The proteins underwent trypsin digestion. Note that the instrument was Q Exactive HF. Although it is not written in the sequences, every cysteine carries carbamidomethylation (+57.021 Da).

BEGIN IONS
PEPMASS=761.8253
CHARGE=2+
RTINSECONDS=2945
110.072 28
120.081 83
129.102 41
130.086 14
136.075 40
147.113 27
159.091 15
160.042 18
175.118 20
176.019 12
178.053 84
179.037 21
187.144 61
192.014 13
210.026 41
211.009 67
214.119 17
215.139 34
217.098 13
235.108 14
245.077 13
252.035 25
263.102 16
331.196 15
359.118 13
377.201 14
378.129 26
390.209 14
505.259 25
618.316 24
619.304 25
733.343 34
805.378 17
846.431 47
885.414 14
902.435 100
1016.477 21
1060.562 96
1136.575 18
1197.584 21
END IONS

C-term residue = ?
Lysine, symbol K.

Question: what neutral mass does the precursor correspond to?
Taking the proton mass 1.00728 off the m/z and then multiplying by 2 gives 1521.636 Da.

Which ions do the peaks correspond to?
147.11,y1 +K
377.20,y3 +TE
505.26,y5 +GA
619.30,y6 +N
805.38,y7 +W
902.44,y8 +P
1016.48,y9 +N
263.10,b2 +FD
378.13,b3 +D
129.10,y1-H2O
130.09,y1-NH3
885.41,y8-NH3
235.11,a2
359.12,DEN internal
120.08,Imm-F
159.09,Imm-W

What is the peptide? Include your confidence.
FDDENPWNGATEK
Posterior probability: 99%